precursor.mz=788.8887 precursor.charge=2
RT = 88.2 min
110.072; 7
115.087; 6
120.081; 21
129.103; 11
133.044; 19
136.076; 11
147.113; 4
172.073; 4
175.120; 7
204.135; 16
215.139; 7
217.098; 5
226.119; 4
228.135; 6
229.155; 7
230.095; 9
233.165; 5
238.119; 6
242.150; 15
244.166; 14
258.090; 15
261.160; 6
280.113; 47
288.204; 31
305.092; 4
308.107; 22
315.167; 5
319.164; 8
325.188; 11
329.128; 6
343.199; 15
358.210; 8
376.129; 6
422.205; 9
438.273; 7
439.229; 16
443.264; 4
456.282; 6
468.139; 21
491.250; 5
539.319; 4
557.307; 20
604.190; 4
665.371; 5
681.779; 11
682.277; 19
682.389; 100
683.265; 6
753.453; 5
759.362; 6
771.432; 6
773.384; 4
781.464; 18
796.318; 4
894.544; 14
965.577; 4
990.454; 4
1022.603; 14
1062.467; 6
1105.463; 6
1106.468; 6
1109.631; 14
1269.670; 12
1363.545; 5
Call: C(cam)FC(cam)SGALVPGGLNPK - near certain
Modifications: carbamidomethylation on C1 and carbamidomethylation on C3; Theoretical neutral mass: 1575.7538 Da; Error: +5.8 ppm; Explained intensity: 57%; Bond coverage: 11 of 14; Organism: Nematostella vectensis; Peptide ends: one end was not made by the enzyme; Order not shown by the fragments: C1-F2, P9-G11
Annotation:
- imm(F), 120.081
- y1-H2O, 129.103
- a1, 133.044
- y1, 147.113
- LN internal, 228.135
- GAL internal, 242.150
- y2, 244.166
- a2, 280.113
- C(cam)SG internal, 305.092
- b2, 308.107
- LNP internal, 325.188
- y3, 358.210
- C(cam)SGA internal, 376.129
- PGGLN internal, 439.229
- b3, 468.139
- y7-NH3, 665.371
- y7, 682.389
- y8, 781.464
- b7, 796.318
- y9, 894.544
- y10, 965.577
- y11, 1022.603
- b11, 1106.468
- y12, 1109.631
- y13, 1269.670

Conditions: organism=Nematostella vectensis. The sample: material: whole polyps (3 females pooled); strain: North Carolina population; treatment: control (20 °C, normal conditions). Proteolytic enzyme: trypsin. Fragment spectra were generated by HCD and measured on Q Exactive.